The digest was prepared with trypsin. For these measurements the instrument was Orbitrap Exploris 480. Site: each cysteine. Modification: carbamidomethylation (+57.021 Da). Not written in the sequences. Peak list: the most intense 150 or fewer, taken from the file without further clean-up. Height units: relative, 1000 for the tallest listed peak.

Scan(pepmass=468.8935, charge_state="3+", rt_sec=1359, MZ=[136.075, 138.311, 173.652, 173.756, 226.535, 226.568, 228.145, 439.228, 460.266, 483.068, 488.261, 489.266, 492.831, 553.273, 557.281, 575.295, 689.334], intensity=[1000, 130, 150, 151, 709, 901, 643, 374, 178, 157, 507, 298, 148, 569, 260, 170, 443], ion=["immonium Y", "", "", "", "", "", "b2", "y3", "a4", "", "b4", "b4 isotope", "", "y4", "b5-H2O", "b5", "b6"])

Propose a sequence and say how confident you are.
RAPYSNYNYTR
Chance of being right: 99%

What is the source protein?
S8 family serine peptidase (NA23_05775, A0AAI8CLQ9), residues 311 to 321.